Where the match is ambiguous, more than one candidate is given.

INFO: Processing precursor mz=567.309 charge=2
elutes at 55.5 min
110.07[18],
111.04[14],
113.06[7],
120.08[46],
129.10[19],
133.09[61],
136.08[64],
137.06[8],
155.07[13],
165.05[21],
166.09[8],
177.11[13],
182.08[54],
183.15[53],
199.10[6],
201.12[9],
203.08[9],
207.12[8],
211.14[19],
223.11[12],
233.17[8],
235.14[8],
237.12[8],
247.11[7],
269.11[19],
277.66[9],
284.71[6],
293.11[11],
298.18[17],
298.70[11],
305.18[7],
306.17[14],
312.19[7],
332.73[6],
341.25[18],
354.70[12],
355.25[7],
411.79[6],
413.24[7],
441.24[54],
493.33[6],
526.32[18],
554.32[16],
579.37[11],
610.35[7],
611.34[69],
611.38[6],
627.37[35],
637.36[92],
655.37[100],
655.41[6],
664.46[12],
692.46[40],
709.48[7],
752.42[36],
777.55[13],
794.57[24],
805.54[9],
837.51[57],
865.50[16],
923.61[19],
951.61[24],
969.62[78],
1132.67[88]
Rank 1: RFHLTPLSY - confident
Theoretical neutral mass: 1132.6029 Da
Share of listed intensity explained: 45%
From protein: Splicing factor 3B subunit 3 (SF3B3, Q15393)
Protein positions: 728-736
Precursor neutral mass: 1132.603 Da
Residues whose order the peaks leave open: R1-H3
Fragment ions: 110.07 (imm. H), 120.08 (imm. F), 136.08 (imm. Y), 182.08 (y1), 269.11 (y2), 277.66 (b4(2+)), 298.18 (internal PLS), 312.19 (internal LTP), 413.24 (a3), 441.24 (b3), 526.32 (a4), 554.32 (b4), 627.37 (a5), 637.36 (b5-H2O), 655.37 (b5), 752.42 (b6), 837.51 (a7), 865.50 (b7)

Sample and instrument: This sample is of Homo sapiens origin. Experimental condition: material: lung tumor tissue; clinical group: non-small cell lung carcinoma; extract: MHC class I immunoprecipitation (W6/32), eluted peptides. The spectra come from peptides that were not subjected to protease digestion. The measurements were made on orbitrap.